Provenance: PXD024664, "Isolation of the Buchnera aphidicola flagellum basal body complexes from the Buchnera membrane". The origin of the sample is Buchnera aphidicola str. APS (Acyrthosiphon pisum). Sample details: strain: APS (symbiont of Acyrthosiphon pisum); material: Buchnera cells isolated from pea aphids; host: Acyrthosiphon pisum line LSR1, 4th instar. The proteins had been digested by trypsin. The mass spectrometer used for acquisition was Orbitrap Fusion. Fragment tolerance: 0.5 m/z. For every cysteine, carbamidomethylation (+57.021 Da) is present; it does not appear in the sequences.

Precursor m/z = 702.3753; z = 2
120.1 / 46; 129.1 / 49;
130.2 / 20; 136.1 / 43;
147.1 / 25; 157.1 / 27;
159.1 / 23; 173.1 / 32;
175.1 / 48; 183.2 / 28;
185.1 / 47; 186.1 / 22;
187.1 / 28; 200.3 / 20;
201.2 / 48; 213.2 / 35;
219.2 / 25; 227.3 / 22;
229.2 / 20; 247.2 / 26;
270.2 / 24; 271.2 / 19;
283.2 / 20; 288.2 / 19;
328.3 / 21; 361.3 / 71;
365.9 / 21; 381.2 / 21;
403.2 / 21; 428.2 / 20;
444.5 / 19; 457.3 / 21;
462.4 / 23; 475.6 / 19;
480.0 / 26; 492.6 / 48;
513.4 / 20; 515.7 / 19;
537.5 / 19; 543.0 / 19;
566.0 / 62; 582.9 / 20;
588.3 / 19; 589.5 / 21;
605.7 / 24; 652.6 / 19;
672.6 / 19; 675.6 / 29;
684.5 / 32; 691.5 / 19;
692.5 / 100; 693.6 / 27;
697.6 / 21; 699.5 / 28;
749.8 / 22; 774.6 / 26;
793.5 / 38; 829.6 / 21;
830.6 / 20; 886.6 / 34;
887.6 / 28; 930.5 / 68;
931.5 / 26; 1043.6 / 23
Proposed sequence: VFNIHTPGSLYR
Match probability: 98%
Mods: none
Elemental formula: C65H98N18O17
Monoisotopic mass: 1402.7357 Da
Intensity explained: 30%
Backbone bonds with an ion: 6 of 11
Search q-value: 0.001
Annotation: 692.5 y6; 361.3 b3; 930.5 y8; 175.1 y1; 120.1 F immonium; 136.1 Y immonium; 793.5 y7; 931.5 y8 iso1; 247.2 b2; 219.2 a2; 1043.6 y9; 457.3 b4-NH3; 229.2 b2-H2O